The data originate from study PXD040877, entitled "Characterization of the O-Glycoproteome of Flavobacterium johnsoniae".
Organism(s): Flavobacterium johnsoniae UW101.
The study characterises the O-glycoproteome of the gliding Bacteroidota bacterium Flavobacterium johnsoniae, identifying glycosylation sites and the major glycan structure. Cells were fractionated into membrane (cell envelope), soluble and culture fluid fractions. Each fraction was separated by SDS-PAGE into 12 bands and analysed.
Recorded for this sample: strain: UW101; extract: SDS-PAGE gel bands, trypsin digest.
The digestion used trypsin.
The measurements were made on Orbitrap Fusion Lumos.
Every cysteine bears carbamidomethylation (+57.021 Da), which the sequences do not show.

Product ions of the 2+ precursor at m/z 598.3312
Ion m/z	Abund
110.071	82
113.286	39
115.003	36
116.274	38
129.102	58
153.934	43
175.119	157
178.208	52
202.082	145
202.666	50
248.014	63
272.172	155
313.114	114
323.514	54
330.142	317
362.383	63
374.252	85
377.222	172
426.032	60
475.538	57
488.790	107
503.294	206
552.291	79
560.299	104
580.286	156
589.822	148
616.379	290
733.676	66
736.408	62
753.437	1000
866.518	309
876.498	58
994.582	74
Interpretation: SNQIHIEAKR
Posterior probability: 0.99
Modifications: none
Cleavages seen: 7 of 9
Source protein: 4-hydroxy-tetrahydrodipicolinate reductase (dapB, A5FNI0)
Protein's organism: Flavobacterium johnsoniae
Precursor neutral mass: 1194.648 Da
Stretches of unproven order: S1-N2, A8-K9
Ion assignments: 175.119 y1; 374.252 y3; 503.294 y4; 616.379 y5; 753.437 y6; 377.222 y6++; 866.518 y7; 994.582 y8; 202.082 b2; 330.142 b3; 580.286 b5; 736.408 y6-NH3; 488.790 y8-H2O++; 313.114 b3-NH3; 552.291 a5; 589.822 precursor-NH3++; 110.071 imm. H